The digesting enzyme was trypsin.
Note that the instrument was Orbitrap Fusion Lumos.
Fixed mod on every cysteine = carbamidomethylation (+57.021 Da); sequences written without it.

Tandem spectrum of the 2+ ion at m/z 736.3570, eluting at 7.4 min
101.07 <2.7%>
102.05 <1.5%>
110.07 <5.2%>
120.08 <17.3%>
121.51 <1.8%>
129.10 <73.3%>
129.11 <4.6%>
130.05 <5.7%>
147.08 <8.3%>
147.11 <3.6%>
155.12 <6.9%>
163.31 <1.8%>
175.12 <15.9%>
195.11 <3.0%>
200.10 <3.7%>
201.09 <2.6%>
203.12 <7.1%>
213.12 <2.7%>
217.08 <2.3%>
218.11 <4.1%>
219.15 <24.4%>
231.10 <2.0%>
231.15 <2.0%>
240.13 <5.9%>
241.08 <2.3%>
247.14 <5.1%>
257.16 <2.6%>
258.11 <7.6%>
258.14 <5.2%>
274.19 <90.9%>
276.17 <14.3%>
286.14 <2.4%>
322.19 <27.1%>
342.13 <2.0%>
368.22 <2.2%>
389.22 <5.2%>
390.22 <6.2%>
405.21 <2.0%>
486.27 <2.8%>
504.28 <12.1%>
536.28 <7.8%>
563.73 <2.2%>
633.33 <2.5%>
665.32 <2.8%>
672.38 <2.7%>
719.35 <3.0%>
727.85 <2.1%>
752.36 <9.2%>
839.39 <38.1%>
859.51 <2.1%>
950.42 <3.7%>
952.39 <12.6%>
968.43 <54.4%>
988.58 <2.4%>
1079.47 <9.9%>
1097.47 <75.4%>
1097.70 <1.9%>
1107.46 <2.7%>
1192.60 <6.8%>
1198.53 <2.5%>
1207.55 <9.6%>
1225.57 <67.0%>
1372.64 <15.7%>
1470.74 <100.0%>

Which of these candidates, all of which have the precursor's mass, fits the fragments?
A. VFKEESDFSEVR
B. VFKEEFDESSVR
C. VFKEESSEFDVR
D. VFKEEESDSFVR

C fits best. Matches among the b and y ions: 12 for A, 11 for B, 15 for C and 11 for D.

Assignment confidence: firm, 99%
Ions assigned:
mz,ion
175.12,y1+
274.19,y2+
389.22,y3+
536.28,y4+
665.32,y5+
752.36,y6+
839.39,y7+
968.43,y8+
1097.47,y9+
1225.57,y10+
1372.64,y11+
247.14,b2+
504.28,b4+
633.33,b5+
1198.53,b10+
257.16,y2-NH3+
950.42,y8-H2O+
1079.47,y9-H2O+
1207.55,y10-H2O+
486.27,b4-H2O+
219.15,a2+
217.08,int(ES)
240.13,int(KE-H2O)
258.14,int(KE)
276.17,int(FK)
405.21,int(FKE)
102.05,imm. E
120.08,imm. F
129.11,imm. R